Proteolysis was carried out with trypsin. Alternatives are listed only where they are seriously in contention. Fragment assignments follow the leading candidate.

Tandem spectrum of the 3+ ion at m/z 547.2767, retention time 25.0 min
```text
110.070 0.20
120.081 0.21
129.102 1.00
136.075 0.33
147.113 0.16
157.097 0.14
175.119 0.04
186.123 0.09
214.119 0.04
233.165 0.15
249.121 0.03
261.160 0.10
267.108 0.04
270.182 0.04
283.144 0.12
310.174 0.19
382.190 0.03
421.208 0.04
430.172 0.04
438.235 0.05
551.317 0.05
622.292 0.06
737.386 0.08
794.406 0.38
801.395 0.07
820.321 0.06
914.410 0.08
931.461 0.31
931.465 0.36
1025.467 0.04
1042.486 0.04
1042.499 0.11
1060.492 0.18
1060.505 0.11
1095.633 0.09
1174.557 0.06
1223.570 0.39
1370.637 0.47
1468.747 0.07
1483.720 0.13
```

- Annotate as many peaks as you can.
  110.070 [immonium H]; 120.081 [immonium F]; 129.102 [a(2)]; 136.075 [immonium Y]; 147.113 [y(1)]; 157.097 [b(2)]; 233.165 [internal IF-28]; 261.160 [internal IF]; 267.108 [internal EH]; 270.182 [b(3)]; 310.174 [y(2)]; 421.208 [y(3)-17]; 430.172 [internal YEH]; 438.235 [y(3)]; 551.317 [y(4)]; 737.386 [y(6)]; 794.406 [y(7)]; 931.465 [y(8)]; 1042.499 [y(9)-18]; 1060.505 [y(9)]; 1223.570 [y(10)]; 1370.637 [y(11)]; 1483.720 [y(12)]

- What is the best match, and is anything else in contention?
  GVIFYEHGGELQYK [very high]

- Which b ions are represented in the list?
  b2 and b3.

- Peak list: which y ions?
  y1, y2, y3, y4, y6, y7, y8, y9, y10, y11 and y12.

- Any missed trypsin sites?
  No, none.